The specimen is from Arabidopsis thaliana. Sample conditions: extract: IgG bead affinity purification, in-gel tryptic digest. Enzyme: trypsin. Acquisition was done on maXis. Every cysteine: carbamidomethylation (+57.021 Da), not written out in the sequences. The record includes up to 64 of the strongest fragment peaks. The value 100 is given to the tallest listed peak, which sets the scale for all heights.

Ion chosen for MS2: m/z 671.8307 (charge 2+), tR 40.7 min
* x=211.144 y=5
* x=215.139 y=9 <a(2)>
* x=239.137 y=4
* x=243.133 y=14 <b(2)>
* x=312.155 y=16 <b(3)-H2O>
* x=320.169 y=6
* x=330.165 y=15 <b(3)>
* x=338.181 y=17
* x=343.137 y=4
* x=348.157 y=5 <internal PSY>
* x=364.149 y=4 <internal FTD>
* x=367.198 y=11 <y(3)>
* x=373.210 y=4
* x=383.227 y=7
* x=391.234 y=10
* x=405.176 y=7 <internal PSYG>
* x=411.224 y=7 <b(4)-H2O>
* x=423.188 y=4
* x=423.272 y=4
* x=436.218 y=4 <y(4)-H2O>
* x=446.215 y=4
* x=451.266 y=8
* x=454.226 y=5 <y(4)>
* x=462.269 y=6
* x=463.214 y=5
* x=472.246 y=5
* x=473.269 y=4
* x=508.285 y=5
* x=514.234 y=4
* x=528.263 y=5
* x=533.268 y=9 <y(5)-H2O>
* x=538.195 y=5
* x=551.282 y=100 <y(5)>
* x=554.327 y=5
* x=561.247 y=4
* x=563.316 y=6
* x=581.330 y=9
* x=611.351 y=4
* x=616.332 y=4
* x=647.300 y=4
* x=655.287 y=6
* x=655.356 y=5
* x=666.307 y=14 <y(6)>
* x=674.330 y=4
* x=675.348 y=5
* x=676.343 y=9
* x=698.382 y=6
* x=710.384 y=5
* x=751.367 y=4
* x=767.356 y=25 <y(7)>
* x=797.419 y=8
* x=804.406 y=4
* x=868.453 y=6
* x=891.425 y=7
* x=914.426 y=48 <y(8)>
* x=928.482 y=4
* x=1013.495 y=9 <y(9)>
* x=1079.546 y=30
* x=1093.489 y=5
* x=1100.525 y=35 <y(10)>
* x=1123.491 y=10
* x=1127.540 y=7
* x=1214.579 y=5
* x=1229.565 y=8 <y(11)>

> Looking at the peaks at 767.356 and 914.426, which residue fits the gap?
It works out to 147.070, which fits phenylalanine (F) (residue mass 147.068).

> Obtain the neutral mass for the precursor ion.
Evaluating 2 × (m/z − 1.00728) gives 1341.647 Da.

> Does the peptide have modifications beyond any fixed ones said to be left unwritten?
No, none to report.

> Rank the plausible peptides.
  IESVFTDPSYGK - 99%

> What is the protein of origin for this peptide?
Polyribonucleotide nucleotidyltransferase 2, mitochondrial (PNP2, Q9S7G6), residues 301 to 312 (not unique: other genes encoding it, 1).

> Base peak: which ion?
The peak at m/z 551.282 is y(5): the last 5 residues (PSYGK), charge 1+.

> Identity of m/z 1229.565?
At m/z 1229.565: y(11), corresponding to the last 11 residues (ESVFTDPSYGK), charge 1+.

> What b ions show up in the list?
b2 and b3.